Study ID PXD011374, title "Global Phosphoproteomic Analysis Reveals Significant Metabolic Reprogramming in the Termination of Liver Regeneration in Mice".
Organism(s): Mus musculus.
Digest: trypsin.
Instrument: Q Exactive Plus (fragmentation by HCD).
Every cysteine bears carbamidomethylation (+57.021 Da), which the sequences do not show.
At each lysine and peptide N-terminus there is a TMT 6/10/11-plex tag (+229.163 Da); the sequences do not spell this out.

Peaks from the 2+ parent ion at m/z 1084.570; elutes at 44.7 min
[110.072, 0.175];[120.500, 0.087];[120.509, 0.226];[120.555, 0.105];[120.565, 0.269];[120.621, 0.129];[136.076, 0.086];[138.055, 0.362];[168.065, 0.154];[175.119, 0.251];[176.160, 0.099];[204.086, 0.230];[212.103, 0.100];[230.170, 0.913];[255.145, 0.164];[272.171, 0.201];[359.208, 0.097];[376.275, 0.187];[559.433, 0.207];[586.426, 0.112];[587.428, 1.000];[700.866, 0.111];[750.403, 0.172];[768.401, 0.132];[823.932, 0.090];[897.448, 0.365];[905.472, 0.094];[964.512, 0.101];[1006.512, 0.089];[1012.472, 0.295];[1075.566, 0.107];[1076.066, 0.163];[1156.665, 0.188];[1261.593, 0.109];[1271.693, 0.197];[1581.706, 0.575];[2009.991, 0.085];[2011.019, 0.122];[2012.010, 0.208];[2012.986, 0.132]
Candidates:
1) KPEEVDDEVFYSPR | high, 99%
Modified residues: only the fixed ones
Share of listed intensity explained: 64%
Bonds covered: 9 of 13
Protein match: Ornithine transcarbamylase, mitochondrial (Otc, P11725)
Organism: Mus musculus
Fragment annotation: 587.428 b1, 230.170 intact tag, 1581.706 y13, 897.448 y7, 1012.472 y8, 175.119 y1, 559.433 a1, 272.171 y2, 1271.693 b7, 1156.665 b6, 750.403 b9++, 255.145 y2-NH3, 1076.066 prec-NH3++, 768.401 y6, 700.866 b8++, 1075.566 prec-H2O++, 359.208 y3, 905.472 b11++, 823.932 b10++, 136.076 immonium Y